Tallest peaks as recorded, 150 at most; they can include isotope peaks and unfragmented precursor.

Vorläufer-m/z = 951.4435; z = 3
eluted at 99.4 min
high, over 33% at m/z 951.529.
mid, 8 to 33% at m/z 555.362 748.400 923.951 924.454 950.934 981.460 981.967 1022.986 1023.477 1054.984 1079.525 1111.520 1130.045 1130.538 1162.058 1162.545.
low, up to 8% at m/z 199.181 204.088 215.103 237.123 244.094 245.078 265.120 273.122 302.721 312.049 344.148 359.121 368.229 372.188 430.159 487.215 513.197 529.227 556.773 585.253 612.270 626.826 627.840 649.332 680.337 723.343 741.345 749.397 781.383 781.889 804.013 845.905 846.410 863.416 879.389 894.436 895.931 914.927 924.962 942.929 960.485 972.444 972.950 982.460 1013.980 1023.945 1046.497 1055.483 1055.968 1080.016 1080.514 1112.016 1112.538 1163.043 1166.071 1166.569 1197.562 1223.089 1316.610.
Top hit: VDENATLM(ox)N(deam)GVETTGPARDDVPETFR selected as M+1, 0.90
Modifications: oxidation on M8 and deamidation on N9
Formula: C118H187N33O47S
Theoretical neutral mass: 2850.2978 Da
Bonds covered: 14 of 25
Protein match: Sodium/potassium-transporting ATPase subunit beta-1 (nkb-1, Q93235)
Protein's organism: Caenorhabditis elegans
Observed mass: 2851.309 Da (M+1 peak)
Order not shown by the fragments: V1-D2, G10-V11, G15-D19, P22-R26
Peak assignments: 215.103 -> b2, 244.094 -> internal EN, 245.078 -> internal DE, 344.148 -> b3, 359.121 -> internal DEN, 430.159 -> internal DENA, 529.227 -> b5, 612.270 -> b6-H2O, 649.332 -> y5, 680.337 -> y12++, 748.400 -> y6, 749.397 -> y6 isotope, 781.383 -> y14++, 781.889 -> y14++ isotope, 845.905 -> y15++, 846.410 -> y15++ isotope, 863.416 -> y7, 923.951 -> y17++, 924.454 -> y17++ isotope, 924.962 -> y17++ 2nd isotope, 972.950 -> y18-NH3++, 981.460 -> y18++, 981.967 -> y18++ isotope, 982.460 -> y18++ 2nd isotope, 1022.986 -> y19-CH4SO++, 1054.984 -> y19++, 1055.483 -> y19++ isotope, 1079.525 -> y20-CH4SO++, 1111.520 -> y20++, 1112.016 -> y20++ isotope, 1130.045 -> y21-CH4SO++, 1130.538 -> y21-CH4SO++ isotope, 1162.058 -> y21++, 1197.562 -> y22++

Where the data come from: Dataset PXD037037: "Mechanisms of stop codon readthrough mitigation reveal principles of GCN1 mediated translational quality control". Organisms in this study: Caenorhabditis elegans and Homo sapiens. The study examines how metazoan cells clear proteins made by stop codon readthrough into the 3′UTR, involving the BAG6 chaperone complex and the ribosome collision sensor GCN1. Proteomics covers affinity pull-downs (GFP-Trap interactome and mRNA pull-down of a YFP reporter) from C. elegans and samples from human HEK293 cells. The proteins had been digested by trypsin. MS instrument: Q Exactive HF | fragmentation: HCD.